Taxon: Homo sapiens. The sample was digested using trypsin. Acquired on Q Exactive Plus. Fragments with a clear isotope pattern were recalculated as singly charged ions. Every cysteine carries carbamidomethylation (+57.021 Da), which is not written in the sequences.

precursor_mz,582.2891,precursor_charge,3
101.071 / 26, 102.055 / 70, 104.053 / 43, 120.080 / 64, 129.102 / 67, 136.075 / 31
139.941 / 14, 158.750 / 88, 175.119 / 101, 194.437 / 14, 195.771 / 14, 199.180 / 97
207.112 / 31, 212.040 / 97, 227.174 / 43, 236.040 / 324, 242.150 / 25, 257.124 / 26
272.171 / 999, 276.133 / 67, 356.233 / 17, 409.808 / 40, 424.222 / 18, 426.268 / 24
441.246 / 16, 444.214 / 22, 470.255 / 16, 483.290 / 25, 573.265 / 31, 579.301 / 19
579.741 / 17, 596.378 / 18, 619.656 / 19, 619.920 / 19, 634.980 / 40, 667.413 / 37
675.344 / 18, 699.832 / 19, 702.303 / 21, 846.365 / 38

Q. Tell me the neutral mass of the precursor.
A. Neutral mass: 1743.845 Da; formula: (m/z − 1.00728) × 3.

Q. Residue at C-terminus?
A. Arginine, written R.

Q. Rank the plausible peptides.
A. LLQQLAMTGSEEGDPR, 0.99

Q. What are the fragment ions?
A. 101.071 imm(Q) | 102.055 imm(E) | 104.053 imm(M) | 175.119 y1 | 199.180 a2 | 227.174 b2 | 242.150 internal LQ | 257.124 internal QQ | 272.171 y2 | 441.246 internal QQLA | 444.214 y4 | 483.290 b4 | 573.265 y5 | 596.378 b5 | 667.413 b6 | 702.303 y6 | 846.365 y8

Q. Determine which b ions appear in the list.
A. b2, b4, b5 and b6.

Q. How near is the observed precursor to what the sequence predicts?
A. -0.4 ppm, based on a calculated m/z of 582.2893.